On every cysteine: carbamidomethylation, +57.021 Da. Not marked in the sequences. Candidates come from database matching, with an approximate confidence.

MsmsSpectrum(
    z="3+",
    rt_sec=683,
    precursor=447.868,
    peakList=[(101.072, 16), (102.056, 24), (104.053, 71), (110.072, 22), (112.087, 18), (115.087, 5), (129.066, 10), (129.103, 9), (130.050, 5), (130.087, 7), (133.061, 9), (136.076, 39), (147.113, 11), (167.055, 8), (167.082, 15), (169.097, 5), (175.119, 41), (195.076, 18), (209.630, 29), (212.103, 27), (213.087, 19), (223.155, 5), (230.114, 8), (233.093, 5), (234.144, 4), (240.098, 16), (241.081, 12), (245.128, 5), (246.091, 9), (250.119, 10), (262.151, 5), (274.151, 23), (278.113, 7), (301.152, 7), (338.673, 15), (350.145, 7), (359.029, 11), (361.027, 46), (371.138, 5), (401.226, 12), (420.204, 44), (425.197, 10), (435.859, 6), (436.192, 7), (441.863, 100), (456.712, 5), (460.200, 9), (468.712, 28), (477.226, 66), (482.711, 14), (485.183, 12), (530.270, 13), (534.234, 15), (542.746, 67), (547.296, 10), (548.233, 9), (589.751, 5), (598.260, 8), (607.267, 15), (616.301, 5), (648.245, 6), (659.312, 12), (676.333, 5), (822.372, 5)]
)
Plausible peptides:
#1 QEMNYEESRR (99%)
Modified residues: none
Chemical formula: C53H84N18O21S
Theoretical neutral mass: 1340.5779 Da
Matched intensity: 69%
Backbone bonds with an ion: 8 of 9
Observed mass: 1340.582 Da
Peptide ends: one end was not made by the enzyme
Residues whose order the peaks leave open: S8-R9
Fragment annotation:
a1	101.07
Imm-E	102.06
Imm-M	104.05
Imm-R-NH3	112.09
Imm-Y	136.08
y1	175.12
y3++	209.63
a2	230.11
b2-H2O	240.10
b2-NH3	241.08
int(MN)	246.09
int(NY-CO)	250.12
y4++	274.15
int(NY)	278.11
y5++	338.67
b3-H2O	371.14
y3-NH3	401.23
y6++	420.20
precursor-H2O+++	441.86
y7-NH3++	468.71
y7++	477.23
b4-H2O	485.18
y4-NH3	530.27
y8-NH3++	534.23
y8++	542.75
y4	547.30
y9-H2O++	598.26
y9++	607.27
b5-H2O	648.25
y5-NH3	659.31
y5	676.33
y6-NH3	822.37

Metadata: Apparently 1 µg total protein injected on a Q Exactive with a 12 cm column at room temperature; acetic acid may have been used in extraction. Digested with trypsin. For these spectra the fragmentation method was HCD.